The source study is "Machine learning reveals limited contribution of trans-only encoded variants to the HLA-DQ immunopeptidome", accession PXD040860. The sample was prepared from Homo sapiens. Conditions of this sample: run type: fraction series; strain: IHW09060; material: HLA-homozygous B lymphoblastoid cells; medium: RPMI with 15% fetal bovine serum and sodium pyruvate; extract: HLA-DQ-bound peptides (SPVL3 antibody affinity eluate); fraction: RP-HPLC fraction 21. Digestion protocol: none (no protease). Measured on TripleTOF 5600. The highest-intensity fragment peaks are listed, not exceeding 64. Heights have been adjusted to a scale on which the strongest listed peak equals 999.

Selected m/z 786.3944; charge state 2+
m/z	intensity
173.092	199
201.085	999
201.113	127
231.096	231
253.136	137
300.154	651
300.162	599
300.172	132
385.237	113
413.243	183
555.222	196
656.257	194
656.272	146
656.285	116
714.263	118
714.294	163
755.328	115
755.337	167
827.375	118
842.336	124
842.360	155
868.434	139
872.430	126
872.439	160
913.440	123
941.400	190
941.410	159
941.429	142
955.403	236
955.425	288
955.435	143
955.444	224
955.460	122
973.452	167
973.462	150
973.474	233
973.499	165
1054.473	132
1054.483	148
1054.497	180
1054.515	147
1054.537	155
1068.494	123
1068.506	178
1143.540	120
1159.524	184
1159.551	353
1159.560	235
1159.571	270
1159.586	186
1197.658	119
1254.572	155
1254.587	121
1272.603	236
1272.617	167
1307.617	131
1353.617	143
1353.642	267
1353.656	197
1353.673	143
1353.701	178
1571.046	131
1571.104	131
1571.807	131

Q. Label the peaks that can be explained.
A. a2 = 173.092, b2 = 201.085, b3 = 300.154, b4 = 413.243, y8 = 872.430, y9-H2O = 955.444, y9 = 973.462, y10 = 1159.551, b11 = 1254.572, y11-H2O = 1254.587, y11 = 1272.617, b12 = 1353.642, y12-H2O = 1353.673

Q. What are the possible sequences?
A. AEVIWTSSDHQVLS [confident, 99%]